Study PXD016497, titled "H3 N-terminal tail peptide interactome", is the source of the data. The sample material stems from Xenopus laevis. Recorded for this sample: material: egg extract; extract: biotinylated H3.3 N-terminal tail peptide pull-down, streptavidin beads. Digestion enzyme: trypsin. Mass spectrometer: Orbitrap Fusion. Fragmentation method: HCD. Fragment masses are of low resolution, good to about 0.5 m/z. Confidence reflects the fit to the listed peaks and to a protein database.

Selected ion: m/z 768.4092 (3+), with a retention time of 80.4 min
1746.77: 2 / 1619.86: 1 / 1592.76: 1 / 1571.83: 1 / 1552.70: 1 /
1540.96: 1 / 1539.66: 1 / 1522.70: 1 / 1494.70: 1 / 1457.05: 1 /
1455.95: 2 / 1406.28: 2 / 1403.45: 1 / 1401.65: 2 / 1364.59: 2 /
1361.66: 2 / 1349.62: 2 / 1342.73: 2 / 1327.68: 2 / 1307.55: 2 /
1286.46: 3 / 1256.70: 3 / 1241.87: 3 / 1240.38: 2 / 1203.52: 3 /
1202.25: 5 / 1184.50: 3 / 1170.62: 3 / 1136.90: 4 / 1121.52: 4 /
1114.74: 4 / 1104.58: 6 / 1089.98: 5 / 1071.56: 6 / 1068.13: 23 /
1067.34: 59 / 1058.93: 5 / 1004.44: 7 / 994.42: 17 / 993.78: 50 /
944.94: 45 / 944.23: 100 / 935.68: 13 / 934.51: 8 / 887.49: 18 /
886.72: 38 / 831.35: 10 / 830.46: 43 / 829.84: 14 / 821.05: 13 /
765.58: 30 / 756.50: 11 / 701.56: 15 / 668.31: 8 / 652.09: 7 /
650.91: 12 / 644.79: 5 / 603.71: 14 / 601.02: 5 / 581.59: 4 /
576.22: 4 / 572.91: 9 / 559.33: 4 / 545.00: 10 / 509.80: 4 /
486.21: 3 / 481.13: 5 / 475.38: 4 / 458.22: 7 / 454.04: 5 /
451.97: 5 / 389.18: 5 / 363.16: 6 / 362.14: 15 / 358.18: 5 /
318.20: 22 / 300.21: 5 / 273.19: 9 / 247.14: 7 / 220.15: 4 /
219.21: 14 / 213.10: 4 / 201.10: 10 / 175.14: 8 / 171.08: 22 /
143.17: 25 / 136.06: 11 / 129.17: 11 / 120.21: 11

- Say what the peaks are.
  120.21  Imm-F
136.06  Imm-Y
143.17  a2
171.08  b2
175.14  y1
300.21  b3-H2O
318.20  b3
458.22  y3-NH3
475.38  y3
545.00  y9++
650.91  y11++
701.56  y12++ or b13++
756.50  y13-H2O++ or b7-H2O
765.58  y13++
821.05  y14-H2O++
829.84  y14++
886.72  y15++ or b16++
944.23  y16++
993.78  y17++
1067.34  y18++
1071.56  y9-NH3

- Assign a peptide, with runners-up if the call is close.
  1. AVFVDLEQTVIGEIRTGHYR (near certain, 99%)